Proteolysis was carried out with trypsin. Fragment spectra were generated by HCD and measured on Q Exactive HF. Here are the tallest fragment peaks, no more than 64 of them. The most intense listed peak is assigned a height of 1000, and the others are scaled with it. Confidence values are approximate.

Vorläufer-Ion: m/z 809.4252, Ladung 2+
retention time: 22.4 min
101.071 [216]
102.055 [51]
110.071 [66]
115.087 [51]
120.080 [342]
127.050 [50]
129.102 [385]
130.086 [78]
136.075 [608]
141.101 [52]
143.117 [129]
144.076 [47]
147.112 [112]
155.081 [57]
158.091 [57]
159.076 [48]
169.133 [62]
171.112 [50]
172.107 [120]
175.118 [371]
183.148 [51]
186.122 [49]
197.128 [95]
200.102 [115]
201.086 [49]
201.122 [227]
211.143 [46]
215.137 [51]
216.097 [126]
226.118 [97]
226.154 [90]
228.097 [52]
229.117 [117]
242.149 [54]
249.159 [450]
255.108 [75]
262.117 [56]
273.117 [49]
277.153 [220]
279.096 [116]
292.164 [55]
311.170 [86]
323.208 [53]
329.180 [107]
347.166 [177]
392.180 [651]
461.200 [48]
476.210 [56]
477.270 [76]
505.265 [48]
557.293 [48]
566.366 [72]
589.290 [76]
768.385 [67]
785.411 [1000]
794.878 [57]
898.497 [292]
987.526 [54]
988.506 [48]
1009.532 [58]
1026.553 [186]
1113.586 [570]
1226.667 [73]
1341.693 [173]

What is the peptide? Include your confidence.
1. LYDISQLPVLEGDR - 0.99

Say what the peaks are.
101.07 [imm. Q], 102.06 [imm. E], 136.08 [imm. Y], 158.09 [y1-NH3], 169.13 [internal PV-CO], 175.12 [y1], 183.15 [internal LP-CO], 197.13 [internal PV], 201.12 [internal IS], 211.14 [internal LP], 216.10 [internal SQ], 229.12 [internal DI], 242.15 [internal QL], 249.16 [a2], 273.12 [y2-NH3], 277.15 [b2], 279.10 [internal YD], 311.17 [internal ISQ-H2O], 329.18 [internal ISQ], 347.17 [y3], 392.18 [b3], 476.21 [y4], 477.27 [a4], 505.27 [b4], 557.29 [y10 2+], 589.29 [y5], 768.39 [y7-NH3], 785.41 [y7], 898.50 [y8], 1009.53 [y9-NH3], 1026.55 [y9], 1113.59 [y10], 1226.67 [y11], 1341.69 [y12]

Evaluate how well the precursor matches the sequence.
Calc. m/z 809.4278, error -3.2 ppm.